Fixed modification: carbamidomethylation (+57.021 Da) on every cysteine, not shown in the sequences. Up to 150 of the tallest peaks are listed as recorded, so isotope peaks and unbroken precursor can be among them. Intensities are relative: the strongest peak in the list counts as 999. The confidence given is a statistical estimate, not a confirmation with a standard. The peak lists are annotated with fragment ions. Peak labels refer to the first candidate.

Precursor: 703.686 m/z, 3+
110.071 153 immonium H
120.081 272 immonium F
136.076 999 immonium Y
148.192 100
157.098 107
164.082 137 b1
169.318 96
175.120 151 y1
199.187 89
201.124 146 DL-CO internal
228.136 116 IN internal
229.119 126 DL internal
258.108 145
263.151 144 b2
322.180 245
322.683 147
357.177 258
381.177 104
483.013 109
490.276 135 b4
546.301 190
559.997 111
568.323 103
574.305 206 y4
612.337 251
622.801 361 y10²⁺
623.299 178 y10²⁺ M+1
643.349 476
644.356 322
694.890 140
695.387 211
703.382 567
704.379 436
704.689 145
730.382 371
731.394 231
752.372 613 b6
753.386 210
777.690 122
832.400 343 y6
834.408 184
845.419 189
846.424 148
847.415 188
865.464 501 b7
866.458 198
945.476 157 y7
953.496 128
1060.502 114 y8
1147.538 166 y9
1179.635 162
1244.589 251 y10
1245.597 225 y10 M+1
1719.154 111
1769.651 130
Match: (+26)-HVINFDLPSDIEEYVHR (strong)
Modified residues: an acetaldehyde adduct on the N-terminus; Calculated monoisotopic mass: 2108.0327 Da; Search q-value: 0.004

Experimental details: Organism: Mus musculus. Sample details: material: primary myoblasts; genotype: floxed control (Tnf flox); time: 2 days differentiation; extract: nuclear protein fraction. Digestion enzyme: trypsin. MS/MS on Orbitrap Exploris 480, fragmentation by HCD.